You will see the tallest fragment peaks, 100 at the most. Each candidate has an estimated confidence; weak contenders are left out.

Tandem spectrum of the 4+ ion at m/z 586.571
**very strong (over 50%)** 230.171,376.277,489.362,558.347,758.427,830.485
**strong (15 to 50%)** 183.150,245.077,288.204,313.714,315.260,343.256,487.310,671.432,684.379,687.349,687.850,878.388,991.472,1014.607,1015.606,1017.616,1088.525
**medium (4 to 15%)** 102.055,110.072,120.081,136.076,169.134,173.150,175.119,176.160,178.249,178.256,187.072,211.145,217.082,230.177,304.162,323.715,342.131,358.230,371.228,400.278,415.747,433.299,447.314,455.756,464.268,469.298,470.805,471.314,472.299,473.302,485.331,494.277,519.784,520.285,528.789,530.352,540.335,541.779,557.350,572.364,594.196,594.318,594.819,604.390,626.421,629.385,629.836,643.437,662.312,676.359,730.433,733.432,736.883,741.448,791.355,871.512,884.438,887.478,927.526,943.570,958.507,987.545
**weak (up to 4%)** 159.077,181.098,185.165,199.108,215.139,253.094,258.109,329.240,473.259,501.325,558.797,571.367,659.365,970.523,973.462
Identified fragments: intact tag at 230.171; b5 at 758.427; y10++ iso1 at 687.850; y10++ at 687.349; y6++ at 494.277; a5 at 730.433; b6 at 871.512; y1 at 175.119; E immonium at 102.055; b4 at 629.385; y9++ at 629.836; y6 at 987.545; y3++ at 323.715; b1 at 358.230; b3 at 572.364; y11++ at 736.883; b2 at 471.314; y8++ iso1 at 594.819; y8++ at 594.318; y6-NH3 at 970.523; y7++ at 558.797
Suggested sequence: [TMT6plex]-QLTGEIVDAAEPEDK[TMT6plex]NR
Confidence: strong, 90%
Mods: a TMT 6/10/11-plex tag on the N-terminus and a TMT 6/10/11-plex tag on K15
Explained intensity: 24%
Bond coverage: 13 of 16

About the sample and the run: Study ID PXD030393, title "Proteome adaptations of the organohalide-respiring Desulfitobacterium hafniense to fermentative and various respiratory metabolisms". The origin of the sample is Desulfitobacterium hafniense DCB-2. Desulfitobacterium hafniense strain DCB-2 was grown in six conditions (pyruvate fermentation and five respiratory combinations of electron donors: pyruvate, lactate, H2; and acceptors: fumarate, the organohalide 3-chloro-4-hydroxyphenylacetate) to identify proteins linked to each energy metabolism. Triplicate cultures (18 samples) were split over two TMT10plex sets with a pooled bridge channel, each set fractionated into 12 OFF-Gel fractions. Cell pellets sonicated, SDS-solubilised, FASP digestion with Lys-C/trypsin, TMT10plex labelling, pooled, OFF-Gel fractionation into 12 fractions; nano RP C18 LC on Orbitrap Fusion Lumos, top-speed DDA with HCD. The sample: strain: DCB-2; material: cells; extract: OFF-Gel peptide fraction; fraction: 01. Proteolysis: trypsin. Instrument: Orbitrap Fusion Lumos; fragmentation: HCD.